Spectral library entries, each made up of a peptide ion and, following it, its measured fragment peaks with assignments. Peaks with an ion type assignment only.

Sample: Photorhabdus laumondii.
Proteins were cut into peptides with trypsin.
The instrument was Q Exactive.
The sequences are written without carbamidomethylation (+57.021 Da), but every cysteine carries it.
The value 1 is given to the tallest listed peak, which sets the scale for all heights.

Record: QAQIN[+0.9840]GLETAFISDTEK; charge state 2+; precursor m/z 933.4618
129.10:0.04 = y1-H2O
147.11:0.06 = y1
172.11:0.10 = a2
182.09:0.13 = b2-H2O
183.08:0.10 = b2-NH3
200.10:0.27 = b2
214.16:0.11 = internal QI-CO
242.15:0.05 = internal QI
258.15:0.05 = y2-H2O
276.16:0.04 = y2
286.14:0.04 = internal IN[+0.9840]G
310.15:0.20 = b3-H2O
311.13:0.86 = b3-NH3
328.16:0.72 = b3
377.20:0.12 = y3
413.25:0.05 = a4
415.19:0.04 = internal N[+0.9840]GLE
423.24:0.13 = b4-H2O
424.22:0.14 = b4-NH3
441.25:0.11 = b4
492.23:0.09 = y4
538.26:0.13 = b5-H2O
579.26:0.46 = y5
596.27:0.05 = b6-NH3
692.35:0.23 = y6
709.35:0.03 = b7-NH3
769.88:0.08 = y14++
824.91:0.12 = y15-H2O++
839.41:0.26 = y7
910.45:0.17 = y8
924.46:0.35 = precursor-H2O++
1011.50:0.31 = y9
1122.53:0.05 = y10-H2O
1140.54:0.28 = y10
1156.57:0.03 = b11-H2O
1253.63:0.14 = y11
1310.65:0.27 = y12
1407.67:0.09 = y13-H2O
1425.68:1.00 = y13
1520.75:0.03 = y14-H2O
1538.76:0.31 = y14
1649.80:0.07 = y15-NH3
1666.82:0.04 = y15
Match confidence: almost certain, 99%

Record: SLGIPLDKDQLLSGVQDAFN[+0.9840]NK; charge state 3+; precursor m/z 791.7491
173.13:0.48 = a2
183.15:0.05 = internal IP-CO
201.12:0.41 = b2
211.14:0.03 = internal IP
244.09:0.04 = internal DQ
244.13:0.09 = y2-NH3
258.15:1.00 = b3
261.16:0.21 = y2
326.17:0.08 = internal PLD
343.23:0.43 = a4
371.23:0.18 = b4
376.18:0.10 = y3
454.27:0.08 = internal PLDK
523.25:0.11 = y4
534.29:0.03 = b10++
569.29:0.08 = internal PLDKD
594.29:0.15 = y5
697.35:0.13 = internal PLDKDQ
709.32:0.15 = y6
819.36:0.04 = y7-H2O
820.35:0.12 = y7-NH3
837.37:0.17 = y7
839.42:0.04 = y15++
896.94:0.05 = y16++
936.44:0.06 = y8
993.01:0.07 = y18-H2O++
1002.01:0.58 = y18++
1063.48:0.03 = y10-NH3
1067.57:0.13 = b10
1080.50:0.44 = y10
1087.06:0.06 = y20++
1180.66:0.08 = b11
1193.58:0.19 = y11
1306.67:0.06 = y12
1417.70:0.03 = y13-NH3
1434.73:0.03 = y13
1549.76:0.05 = y14
Match confidence: highly likely, 95%